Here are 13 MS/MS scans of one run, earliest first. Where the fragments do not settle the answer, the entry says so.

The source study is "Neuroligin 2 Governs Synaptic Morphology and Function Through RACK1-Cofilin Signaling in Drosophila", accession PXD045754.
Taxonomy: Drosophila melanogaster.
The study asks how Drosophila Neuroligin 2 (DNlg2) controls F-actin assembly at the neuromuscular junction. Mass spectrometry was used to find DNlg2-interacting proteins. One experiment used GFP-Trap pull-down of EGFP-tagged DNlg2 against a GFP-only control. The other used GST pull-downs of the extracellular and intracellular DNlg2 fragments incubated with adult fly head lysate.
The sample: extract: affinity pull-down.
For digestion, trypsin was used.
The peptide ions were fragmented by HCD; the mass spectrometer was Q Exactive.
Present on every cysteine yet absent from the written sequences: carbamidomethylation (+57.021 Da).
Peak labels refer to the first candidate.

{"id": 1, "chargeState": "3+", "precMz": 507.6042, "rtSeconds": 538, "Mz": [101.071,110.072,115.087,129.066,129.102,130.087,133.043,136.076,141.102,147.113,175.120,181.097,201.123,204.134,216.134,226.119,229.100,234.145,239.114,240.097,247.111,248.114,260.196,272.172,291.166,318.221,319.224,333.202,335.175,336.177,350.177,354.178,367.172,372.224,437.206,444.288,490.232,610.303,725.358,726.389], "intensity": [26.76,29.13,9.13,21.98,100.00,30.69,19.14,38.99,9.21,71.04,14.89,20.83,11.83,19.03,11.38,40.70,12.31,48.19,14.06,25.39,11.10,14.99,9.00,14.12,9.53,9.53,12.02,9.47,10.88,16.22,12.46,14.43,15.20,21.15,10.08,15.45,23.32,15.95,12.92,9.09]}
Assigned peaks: none made
Match: unknown

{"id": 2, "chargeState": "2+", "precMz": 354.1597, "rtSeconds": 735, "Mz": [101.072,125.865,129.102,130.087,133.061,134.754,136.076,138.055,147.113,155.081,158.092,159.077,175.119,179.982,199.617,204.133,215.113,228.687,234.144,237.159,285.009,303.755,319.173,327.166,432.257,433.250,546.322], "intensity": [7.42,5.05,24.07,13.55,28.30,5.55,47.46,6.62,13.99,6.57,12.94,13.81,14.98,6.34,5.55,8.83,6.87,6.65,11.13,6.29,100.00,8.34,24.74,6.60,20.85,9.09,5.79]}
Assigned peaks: none made
Match: unknown

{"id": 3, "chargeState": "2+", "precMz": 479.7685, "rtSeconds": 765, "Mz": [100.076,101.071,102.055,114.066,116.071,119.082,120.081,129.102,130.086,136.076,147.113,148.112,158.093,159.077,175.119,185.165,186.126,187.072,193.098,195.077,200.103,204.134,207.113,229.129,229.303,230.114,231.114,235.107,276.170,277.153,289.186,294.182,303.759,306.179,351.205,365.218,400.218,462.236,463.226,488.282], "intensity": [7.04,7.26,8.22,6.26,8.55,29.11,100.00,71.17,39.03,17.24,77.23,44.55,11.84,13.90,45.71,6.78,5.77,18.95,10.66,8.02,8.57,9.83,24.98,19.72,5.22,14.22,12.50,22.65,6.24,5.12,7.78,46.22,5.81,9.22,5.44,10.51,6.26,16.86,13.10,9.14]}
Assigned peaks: none made
Match: unknown

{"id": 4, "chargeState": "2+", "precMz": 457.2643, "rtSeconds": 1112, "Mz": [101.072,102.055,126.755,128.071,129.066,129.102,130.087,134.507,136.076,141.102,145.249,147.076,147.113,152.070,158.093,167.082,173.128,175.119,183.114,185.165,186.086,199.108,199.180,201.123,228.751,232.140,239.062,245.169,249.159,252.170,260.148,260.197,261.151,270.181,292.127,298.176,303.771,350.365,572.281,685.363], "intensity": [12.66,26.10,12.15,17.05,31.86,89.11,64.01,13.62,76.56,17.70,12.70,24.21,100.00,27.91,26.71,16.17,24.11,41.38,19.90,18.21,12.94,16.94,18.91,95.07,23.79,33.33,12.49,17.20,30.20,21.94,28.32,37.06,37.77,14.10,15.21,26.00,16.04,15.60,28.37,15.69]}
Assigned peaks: none made
Match: none found

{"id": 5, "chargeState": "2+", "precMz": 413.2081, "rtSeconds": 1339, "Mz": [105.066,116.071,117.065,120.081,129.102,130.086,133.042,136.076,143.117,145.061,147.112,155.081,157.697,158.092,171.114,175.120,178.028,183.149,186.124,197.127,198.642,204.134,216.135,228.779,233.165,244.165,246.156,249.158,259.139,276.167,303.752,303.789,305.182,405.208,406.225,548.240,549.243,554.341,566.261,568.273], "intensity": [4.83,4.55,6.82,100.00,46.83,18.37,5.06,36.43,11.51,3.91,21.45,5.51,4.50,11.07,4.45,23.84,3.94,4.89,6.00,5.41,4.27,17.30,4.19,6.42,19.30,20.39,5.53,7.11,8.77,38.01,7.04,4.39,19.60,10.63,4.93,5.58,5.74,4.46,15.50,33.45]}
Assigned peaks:
175.120  y1 +R
276.167  y2 +T
405.208  y3 +E
568.273  y4 +Y
145.061  b2 +SG
158.092  y1-NH3
259.139  y2-NH3
117.065  a2
136.076  immonium Y
Match: SGLYETR
Certainty: good

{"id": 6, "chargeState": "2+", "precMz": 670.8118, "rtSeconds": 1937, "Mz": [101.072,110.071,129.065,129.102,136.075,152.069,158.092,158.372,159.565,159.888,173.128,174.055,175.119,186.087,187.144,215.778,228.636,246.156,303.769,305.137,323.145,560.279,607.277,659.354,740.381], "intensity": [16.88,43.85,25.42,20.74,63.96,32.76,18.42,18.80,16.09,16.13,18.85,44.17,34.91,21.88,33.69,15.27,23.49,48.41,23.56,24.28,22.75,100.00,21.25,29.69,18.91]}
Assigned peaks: none made
Match: not identified

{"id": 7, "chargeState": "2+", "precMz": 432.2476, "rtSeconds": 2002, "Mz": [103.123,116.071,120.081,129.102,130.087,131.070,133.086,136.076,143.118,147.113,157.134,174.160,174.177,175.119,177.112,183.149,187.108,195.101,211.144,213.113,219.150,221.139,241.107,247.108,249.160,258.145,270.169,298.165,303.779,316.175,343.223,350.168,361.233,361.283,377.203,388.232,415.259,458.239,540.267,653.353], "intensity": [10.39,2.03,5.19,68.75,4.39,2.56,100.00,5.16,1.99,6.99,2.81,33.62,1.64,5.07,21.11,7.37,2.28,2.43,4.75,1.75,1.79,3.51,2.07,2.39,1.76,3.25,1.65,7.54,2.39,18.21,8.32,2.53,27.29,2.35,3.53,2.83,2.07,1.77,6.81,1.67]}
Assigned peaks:
147.113  y1 +K
377.203  y3 +TE
540.267  y4 +Y
653.353  y5 +I
211.144  b2 +LP
129.102  y1-H2O
130.087  y1-NH3
258.145  y2-H2O
183.149  a2
136.076  immonium Y
Match: LPIYTEK
Certainty: fair

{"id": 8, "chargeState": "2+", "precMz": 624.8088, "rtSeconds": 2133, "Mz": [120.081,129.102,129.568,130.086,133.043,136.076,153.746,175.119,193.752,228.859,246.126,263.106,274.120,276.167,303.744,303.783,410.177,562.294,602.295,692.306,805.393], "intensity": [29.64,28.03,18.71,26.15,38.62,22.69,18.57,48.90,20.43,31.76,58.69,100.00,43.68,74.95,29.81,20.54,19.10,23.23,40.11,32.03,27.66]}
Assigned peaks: none made
Match: unidentified

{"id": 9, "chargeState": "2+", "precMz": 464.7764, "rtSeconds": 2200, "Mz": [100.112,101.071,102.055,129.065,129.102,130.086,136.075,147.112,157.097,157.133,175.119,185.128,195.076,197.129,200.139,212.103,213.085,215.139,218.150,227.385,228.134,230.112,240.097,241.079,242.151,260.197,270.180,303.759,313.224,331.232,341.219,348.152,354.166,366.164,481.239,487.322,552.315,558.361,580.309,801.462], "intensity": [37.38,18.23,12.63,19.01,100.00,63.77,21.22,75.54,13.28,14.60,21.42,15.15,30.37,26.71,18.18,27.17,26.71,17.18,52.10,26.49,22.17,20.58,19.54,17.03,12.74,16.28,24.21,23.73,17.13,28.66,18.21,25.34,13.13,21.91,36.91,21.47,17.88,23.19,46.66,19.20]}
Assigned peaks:
147.112  y1 +K
218.150  y2 +A
331.232  y3 +L
487.322  y5 +GV
558.361  y6 +A
129.102  y1-H2O
130.086  y1-NH3
200.139  y2-H2O
313.224  y3-H2O
240.097  b2-H2O
241.079  b2-NH3
354.166  b3-NH3
481.239  b5-H2O
580.309  b6-H2O
101.071  a1
230.112  a2
129.065  internal AG
157.097  internal GV
157.133  internal LA-CO
185.128  internal LA
228.134  internal AGV
242.151  internal LAG
270.180  internal GVL
341.219  internal LAGV
102.055  immonium E
Match: QELAGVLAK
Certainty: good

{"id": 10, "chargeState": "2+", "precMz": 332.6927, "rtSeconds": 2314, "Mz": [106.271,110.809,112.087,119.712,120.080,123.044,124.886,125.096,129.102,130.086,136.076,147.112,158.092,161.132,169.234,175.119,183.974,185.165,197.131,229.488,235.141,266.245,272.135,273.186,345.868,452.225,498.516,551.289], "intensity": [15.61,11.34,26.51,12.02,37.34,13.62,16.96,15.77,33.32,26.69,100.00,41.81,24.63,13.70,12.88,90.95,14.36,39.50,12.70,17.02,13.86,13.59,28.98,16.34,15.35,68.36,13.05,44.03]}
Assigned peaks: none made
Match: not identified

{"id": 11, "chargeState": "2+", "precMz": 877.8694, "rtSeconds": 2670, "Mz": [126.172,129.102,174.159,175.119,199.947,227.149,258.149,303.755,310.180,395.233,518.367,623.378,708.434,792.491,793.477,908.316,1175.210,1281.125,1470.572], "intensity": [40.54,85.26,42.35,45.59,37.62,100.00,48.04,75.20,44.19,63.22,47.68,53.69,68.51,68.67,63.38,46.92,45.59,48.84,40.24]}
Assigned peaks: none made
Match: no peptide assigned

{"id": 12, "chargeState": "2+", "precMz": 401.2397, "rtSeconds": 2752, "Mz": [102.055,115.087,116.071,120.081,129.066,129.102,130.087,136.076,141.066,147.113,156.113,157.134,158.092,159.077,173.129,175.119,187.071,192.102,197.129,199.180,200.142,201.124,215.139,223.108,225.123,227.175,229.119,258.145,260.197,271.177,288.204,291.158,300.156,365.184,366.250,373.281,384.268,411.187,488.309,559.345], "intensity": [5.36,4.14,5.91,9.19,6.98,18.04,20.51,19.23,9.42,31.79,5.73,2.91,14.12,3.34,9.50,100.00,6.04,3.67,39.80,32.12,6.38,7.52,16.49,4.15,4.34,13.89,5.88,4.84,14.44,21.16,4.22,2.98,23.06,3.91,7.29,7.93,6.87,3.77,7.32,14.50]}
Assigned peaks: none made
Match: none found

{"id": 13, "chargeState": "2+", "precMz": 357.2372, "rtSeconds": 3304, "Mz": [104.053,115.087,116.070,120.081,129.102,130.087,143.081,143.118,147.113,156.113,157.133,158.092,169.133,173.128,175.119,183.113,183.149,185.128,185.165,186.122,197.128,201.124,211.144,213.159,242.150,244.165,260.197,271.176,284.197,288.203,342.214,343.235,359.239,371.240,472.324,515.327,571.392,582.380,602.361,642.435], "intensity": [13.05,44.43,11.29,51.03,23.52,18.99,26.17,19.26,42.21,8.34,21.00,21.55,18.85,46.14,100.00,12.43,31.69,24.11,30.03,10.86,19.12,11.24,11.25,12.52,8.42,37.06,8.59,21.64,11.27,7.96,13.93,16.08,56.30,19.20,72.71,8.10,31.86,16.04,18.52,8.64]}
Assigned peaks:
175.119  y1 +R
288.203  y2 +L
359.239  y3 +A
472.324  y4 +I
571.392  y5 +V
642.435  y6 +A
143.081  b2 +AA
242.150  b3 +V
158.092  y1-NH3
271.176  y2-NH3
342.214  y3-NH3
115.087  a2
157.133  internal IA-CO
185.128  internal IA
185.165  internal VI-CO
213.159  internal VI
284.197  internal AVI
Match: AAVIALR
Certainty: good